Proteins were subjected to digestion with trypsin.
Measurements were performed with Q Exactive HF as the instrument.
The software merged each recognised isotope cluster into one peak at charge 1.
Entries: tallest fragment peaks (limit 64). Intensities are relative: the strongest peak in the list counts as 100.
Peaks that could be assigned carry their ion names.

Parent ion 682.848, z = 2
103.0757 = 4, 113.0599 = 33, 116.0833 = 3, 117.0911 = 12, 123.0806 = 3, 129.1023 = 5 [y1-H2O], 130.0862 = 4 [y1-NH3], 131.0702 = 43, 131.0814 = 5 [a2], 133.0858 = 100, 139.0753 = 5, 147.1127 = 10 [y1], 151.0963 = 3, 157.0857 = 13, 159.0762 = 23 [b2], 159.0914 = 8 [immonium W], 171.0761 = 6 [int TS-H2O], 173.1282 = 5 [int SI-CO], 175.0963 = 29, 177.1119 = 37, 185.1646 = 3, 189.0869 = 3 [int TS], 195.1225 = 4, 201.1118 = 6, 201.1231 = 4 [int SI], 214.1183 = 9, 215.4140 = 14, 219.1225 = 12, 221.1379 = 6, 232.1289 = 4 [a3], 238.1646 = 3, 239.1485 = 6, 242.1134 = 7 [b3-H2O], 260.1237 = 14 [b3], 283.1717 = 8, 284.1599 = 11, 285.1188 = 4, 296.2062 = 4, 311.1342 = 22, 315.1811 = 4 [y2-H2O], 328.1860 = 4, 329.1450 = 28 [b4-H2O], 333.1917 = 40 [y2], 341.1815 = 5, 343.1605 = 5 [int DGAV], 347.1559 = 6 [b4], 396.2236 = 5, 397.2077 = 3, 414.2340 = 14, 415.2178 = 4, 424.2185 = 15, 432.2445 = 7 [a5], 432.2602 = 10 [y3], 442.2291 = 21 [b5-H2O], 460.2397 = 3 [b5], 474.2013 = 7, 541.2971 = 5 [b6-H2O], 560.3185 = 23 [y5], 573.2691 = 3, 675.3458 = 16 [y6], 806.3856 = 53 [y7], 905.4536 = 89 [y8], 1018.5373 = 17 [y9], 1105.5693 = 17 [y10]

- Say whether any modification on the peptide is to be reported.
  No, none to report.

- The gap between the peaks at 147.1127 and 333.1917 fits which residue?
  Observed difference: 186.0790. Matching residue: tryptophan (W). Residue mass: 186.0793.

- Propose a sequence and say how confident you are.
  * TGTSIVMDGAVWK	99%

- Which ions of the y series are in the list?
  y1, y2, y3, y5, y6, y7, y8, y9 and y10.

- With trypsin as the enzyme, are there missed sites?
  No missed cleavages.